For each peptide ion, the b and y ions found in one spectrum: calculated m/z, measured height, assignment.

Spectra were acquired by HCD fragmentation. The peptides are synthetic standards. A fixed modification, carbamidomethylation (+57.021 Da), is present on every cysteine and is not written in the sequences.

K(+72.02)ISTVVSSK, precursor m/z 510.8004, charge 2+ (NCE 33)
147.11 10 y(1)
234.14 9 y(2)
260.16 1 y(5)(2+)
314.21 11 b(2)
321.18 30 y(3)
401.24 6 b(3)
420.25 18 y(4)
502.29 2 b(4)
519.31 7 y(5)
601.36 1 b(5)
620.36 8 y(6)
700.42 1 b(6)
707.39 100 y(7)
787.46 1 b(7)
820.48 18 y(8)
874.49 1 b(8)

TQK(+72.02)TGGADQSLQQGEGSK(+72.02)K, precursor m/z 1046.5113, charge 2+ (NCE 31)
147.11 14 y(1)
230.11 46 b(2)
347.23 14 y(2)
430.23 100 b(3)
434.26 13 y(3)
491.28 49 y(4)
531.28 32 b(4)
588.30 8 b(5)
620.32 13 y(5)
645.32 9 b(6)
677.35 73 y(6)
708.34 1 b(13)(2+)
716.36 9 b(7)
781.38 5 y(15)(2+)
801.37 1 b(15)(2+)
805.41 41 y(7)
831.38 14 b(8)
831.90 3 y(16)(2+)
931.96 26 y(17)(2+)
933.46 39 y(8)
959.44 6 b(9)
973.46 1 b(18)(2+)
995.99 5 y(18)(2+)
1133.58 33 y(10)
1159.56 3 b(11)
1261.64 10 y(11)
1287.62 3 b(12)
1376.67 24 y(12)
1415.68 3 b(13)
1447.70 7 y(13)
1504.72 13 y(14)
1561.75 38 y(15)
1601.74 1 b(15)
1662.79 45 y(16)
1862.91 9 y(17)

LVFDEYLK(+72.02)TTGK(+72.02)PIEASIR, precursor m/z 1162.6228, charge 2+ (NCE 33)
175.12 19 y(1)
213.16 14 b(2)
288.20 6 y(2)
375.24 9 y(3)
446.27 24 y(4)
475.26 6 b(4)
575.31 11 y(5)
604.30 5 b(5)
767.36 8 b(6)
785.45 100 y(7)
880.45 4 b(7)
985.57 16 y(8)
1042.59 51 y(9)
1080.56 3 b(8)
1143.64 54 y(10)
1244.68 98 y(11)
1444.80 64 y(12)
1557.88 34 y(13)
1720.95 12 y(14)
1965.02 3 y(16)

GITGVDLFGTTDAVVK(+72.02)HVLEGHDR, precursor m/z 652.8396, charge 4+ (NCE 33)
171.11 58 b(2)
175.12 33 y(1)
205.09 6 y(5)(3+)
214.11 1 y(3)(2+)
242.62 1 y(4)(2+)
272.16 17 b(3)
290.15 10 y(2)
307.14 2 y(5)(2+)
329.18 8 b(4)
421.23 2 y(10)(3+)
427.20 7 y(3)
428.25 6 b(5)
454.25 1 y(11)(3+)
477.93 1 y(12)(3+)
481.74 20 y(8)(2+)
484.23 46 y(4)
543.28 6 b(6)
581.80 32 y(9)(2+)
583.64 1 y(15)(3+)
613.27 35 y(5)
631.34 45 y(10)(2+)
651.67 1 y(17)(3+)
656.36 6 b(7)
680.87 33 y(11)(2+)
716.39 55 y(12)(2+)
726.35 72 y(6)
773.90 48 y(13)(2+)
803.43 2 b(8)
824.43 49 y(14)(2+)
825.42 74 y(7)
874.95 26 y(15)(2+)
903.46 99 y(16)(2+)
962.48 100 y(8)
976.99 62 y(17)(2+)
1033.54 9 y(18)(2+)
1062.55 3 b(11)
1091.05 17 y(19)(2+)
1162.60 61 y(9)
1261.66 51 y(10)
1360.73 14 y(11)
1431.77 8 y(12)
1546.80 3 y(13)
1647.84 3 y(14)

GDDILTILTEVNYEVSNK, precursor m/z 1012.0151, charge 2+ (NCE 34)
147.11 29 y(1)
173.06 18 b(2)
261.16 26 y(2)
288.08 100 b(3)
348.19 62 y(3)
401.17 63 b(4)
447.26 51 y(4)
514.25 23 b(5)
576.30 31 y(5)
739.36 18 y(6)
853.41 31 y(7)
952.47 33 y(8)
1081.52 25 y(9)
1182.56 66 y(10)
1295.65 61 y(11)
1408.73 24 y(12)
1509.78 21 y(13)

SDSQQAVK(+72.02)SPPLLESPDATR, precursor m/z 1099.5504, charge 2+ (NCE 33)
175.12 12 y(1)
203.07 7 b(2)
347.20 23 y(3)
418.16 5 b(4)
546.22 11 b(5)
559.28 13 y(5)
617.25 15 b(6)
646.32 28 y(6)
716.32 5 b(7)
775.36 11 y(7)
888.44 10 y(8)
916.44 6 b(8)
1098.58 9 y(10)
1195.63 100 y(11)
1282.66 49 y(12)
1482.78 34 y(13)
1581.85 9 y(14)
1652.89 5 y(15)

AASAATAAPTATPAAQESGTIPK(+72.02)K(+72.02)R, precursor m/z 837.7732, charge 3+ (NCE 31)
143.08 4 b(2)
175.12 10 y(1)
230.11 7 b(3)
288.18 1 y(3)(2+)
301.15 9 b(4)
336.71 24 y(4)(2+)
372.19 10 b(5)
375.24 3 y(2)
393.25 1 y(5)(2+)
473.24 6 b(6)
544.27 11 b(7)
575.35 2 y(3)
615.31 12 b(8)
672.40 100 y(4)
712.36 2 b(9)
763.91 5 y(13)(2+)
785.49 10 y(5)
813.41 1 b(10)
814.44 2 y(14)(2+)
884.45 1 b(11)
886.54 8 y(6)
900.48 1 y(16)(2+)
943.56 18 y(7)
949.00 4 y(17)(2+)
984.52 1 y(18)(2+)
985.49 4 b(12)
1030.59 24 y(8)
1141.60 3 y(22)(2+)
1153.58 1 b(14)
1159.63 14 y(9)
1224.62 2 b(15)
1287.69 5 y(10)
1352.68 1 b(16)
1358.73 3 y(11)
1429.76 2 y(12)
1481.72 1 b(17)
1526.82 9 y(13)
1627.86 1 y(14)
1698.90 1 y(15)

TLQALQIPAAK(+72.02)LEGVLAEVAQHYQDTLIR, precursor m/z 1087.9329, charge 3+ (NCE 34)
175.12 32 y(1)
215.14 35 b(2)
288.20 9 y(2)
343.20 96 b(3)
401.29 11 y(3)
414.23 100 b(4)
502.33 70 y(4)
527.32 41 b(5)
617.36 18 y(5)
655.38 38 b(6)
672.36 4 y(11)(2+)
745.42 27 y(6)
768.46 22 b(7)
772.40 3 y(13)(2+)
828.94 6 y(14)(2+)
906.98 8 y(16)(2+)
908.48 49 y(7)
971.51 6 y(17)(2+)
1028.05 9 y(18)(2+)
1045.54 60 y(8)
1128.11 5 y(19)(2+)
1163.62 10 y(20)(2+)
1173.60 38 y(9)
1199.14 5 y(21)(2+)
1244.64 78 y(10)
1247.67 91 y(22)(2+)
1304.21 11 y(23)(2+)
1343.71 51 y(11)
1424.78 4 y(25)(2+)
1472.75 55 y(12)
1543.79 82 y(13)
1656.87 92 y(14)
1755.94 14 y(15)
1812.96 49 y(16)
1942.00 36 y(17)

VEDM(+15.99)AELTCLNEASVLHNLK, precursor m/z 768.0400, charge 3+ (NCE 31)
147.11 53 y(1)
229.12 81 b(2)
260.20 16 y(2)
312.70 3 y(5)(2+)
344.15 58 b(3)
362.23 19 y(6)(2+)
374.24 36 y(3)
405.75 1 y(7)(2+)
441.26 26 y(8)(2+)
505.79 8 y(9)(2+)
511.30 94 y(4)
562.22 8 b(5)
562.81 13 y(10)(2+)
619.35 14 y(11)(2+)
624.38 61 y(5)
691.26 17 b(6)
723.45 21 y(6)
804.34 16 b(7)
806.43 3 y(14)(2+)
810.48 94 y(7)
881.52 100 y(8)
905.39 5 b(8)
964.94 1 b(17)(2+)
1010.56 42 y(9)
1021.96 3 b(18)(2+)
1124.61 74 y(10)
1237.69 22 y(11)